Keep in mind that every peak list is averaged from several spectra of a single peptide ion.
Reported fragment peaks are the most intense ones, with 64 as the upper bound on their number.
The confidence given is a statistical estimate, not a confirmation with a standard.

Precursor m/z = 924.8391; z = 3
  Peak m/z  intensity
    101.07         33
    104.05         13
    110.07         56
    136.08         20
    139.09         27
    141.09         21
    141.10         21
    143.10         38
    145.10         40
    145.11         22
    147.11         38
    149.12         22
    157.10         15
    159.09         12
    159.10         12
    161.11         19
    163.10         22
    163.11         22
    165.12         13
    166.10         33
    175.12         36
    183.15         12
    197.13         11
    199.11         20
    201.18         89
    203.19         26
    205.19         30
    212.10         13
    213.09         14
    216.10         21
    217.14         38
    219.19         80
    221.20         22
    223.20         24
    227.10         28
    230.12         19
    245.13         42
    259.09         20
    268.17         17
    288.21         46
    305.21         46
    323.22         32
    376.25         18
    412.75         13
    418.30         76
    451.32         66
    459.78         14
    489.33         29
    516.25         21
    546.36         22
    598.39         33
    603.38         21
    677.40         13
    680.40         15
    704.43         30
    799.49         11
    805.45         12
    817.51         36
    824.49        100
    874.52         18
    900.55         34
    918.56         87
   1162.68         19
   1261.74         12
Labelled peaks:
451.32 → y1
598.39 → y2
824.49 → y4
412.75 → y4^2
418.30 → b1
489.33 → b2
603.38 → b3
704.43 → b4
817.51 → b5
918.56 → b6
1162.68 → b8
1261.74 → b9
799.49 → b5-18
900.55 → b6-18
516.25 → PFVGD internal
101.07 → imm Q
305.21 → intact tag
First choice: [+304.2054]-IANTLTPFVGDANTQTPEFK[+304.2054]
Assignment confidence: 99%
Modifications: an iTRAQ 8-plex tag on the N-terminus and an iTRAQ 8-plex tag on K20; Molecular formula: C111[13C]14H198N30[15N]2O38; Calculated mass: 2771.4955 Da; Source protein: Formate dehydrogenase-O major subunit (fdoG, P32176); Location: 988-1007; Protein's organism: Escherichia coli

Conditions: Organism of origin: Escherichia coli. These are HCD spectra.